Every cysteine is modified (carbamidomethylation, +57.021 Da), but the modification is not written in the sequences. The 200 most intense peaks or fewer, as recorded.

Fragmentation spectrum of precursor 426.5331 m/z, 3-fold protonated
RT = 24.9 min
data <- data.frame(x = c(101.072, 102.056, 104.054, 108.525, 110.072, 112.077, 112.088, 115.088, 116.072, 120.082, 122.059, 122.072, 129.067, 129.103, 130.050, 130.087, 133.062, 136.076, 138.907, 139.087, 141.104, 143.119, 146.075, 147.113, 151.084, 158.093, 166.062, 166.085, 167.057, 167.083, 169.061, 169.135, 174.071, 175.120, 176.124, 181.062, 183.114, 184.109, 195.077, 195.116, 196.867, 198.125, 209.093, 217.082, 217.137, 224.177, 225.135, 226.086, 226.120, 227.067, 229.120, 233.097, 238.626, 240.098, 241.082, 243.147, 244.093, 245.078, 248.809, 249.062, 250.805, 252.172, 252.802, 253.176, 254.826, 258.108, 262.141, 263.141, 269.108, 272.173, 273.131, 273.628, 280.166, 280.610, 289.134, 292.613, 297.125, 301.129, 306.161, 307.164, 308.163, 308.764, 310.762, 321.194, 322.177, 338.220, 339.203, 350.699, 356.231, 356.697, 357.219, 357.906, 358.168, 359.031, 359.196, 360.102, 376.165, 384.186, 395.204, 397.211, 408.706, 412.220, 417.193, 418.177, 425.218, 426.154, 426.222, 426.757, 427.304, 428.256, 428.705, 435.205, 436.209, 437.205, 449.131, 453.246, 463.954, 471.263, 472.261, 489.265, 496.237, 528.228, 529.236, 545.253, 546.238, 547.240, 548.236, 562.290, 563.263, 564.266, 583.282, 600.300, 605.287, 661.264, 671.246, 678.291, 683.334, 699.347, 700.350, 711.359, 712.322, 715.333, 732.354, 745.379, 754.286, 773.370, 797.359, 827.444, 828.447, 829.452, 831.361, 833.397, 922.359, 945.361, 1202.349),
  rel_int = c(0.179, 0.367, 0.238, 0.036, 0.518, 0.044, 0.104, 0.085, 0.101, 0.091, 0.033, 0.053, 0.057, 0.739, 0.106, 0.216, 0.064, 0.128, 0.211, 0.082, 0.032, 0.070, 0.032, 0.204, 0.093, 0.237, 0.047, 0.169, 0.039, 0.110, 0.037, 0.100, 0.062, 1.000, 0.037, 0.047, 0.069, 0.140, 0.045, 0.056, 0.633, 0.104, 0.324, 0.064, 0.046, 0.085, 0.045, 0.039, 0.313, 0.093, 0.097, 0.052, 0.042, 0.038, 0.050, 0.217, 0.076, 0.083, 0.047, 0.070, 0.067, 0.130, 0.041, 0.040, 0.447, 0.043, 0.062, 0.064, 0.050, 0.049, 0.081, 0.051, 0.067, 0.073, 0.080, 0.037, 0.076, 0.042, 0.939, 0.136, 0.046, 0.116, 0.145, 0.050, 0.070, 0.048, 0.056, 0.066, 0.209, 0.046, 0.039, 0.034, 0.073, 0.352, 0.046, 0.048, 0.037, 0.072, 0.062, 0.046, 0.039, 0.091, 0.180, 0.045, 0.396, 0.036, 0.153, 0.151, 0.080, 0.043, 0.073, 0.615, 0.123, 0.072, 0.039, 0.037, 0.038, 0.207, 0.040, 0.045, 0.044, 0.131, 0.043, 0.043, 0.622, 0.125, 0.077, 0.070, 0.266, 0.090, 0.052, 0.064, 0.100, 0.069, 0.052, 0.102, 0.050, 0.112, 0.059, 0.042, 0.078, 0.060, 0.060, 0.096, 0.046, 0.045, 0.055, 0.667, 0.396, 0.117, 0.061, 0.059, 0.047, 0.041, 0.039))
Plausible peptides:
1. NKIDEDQEMR	very high
Mods: none | Formula: C50H84N16O21S | Monoisotopic mass: 1276.5718 Da | Precursor error: +4.5 ppm | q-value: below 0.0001 | From protein: Ubiquinone biosynthesis O-methyltransferase, mitochondrial (COQ3, O93995) | Position in protein: 117-126 | Taxon: Candida albicans | Precursor neutral mass: 1276.577 Da
Annotation: 175.120 [y(1)], 306.161 [y(2)], 435.205 [y(3)], 563.263 [y(4)], 678.291 [y(5)], 922.359 [y(7)], 243.147 [b(2)], 356.231 [b(3)], 471.263 [b(4)], 600.300 [b(5)], 715.333 [b(6)], 358.168 [b(6)++], 158.093 [y(1)-NH3], 289.134 [y(2)-NH3], 417.193 [y(3)-H2O], 418.177 [y(3)-NH3], 545.253 [y(4)-H2O], 546.238 [y(4)-NH3], 273.131 [y(4)-H2O++], 661.264 [y(5)-NH3], 225.135 [b(2)-H2O], 226.120 [b(2)-NH3], 338.220 [b(3)-H2O], 339.203 [b(3)-NH3], 453.246 [b(4)-H2O], 101.072 [Q immonium], 102.056 [E immonium], 104.054 [M immonium], 112.088 [R-NH3 immonium], 176.124 [y(1) M+1], 307.164 [y(2) M+1], 436.209 [y(3) M+1], 547.240 [y(4)-NH3 M+1], 564.266 [y(4) M+1]

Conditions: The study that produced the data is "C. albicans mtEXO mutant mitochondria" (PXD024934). The analysed material came from Candida albicans. Sample details: material: isolated mitochondria; extract: FASP trypsin digest. The peptides result from digestion with trypsin. Mass spectrometer: LTQ Orbitrap Elite. Fragmentation method: HCD.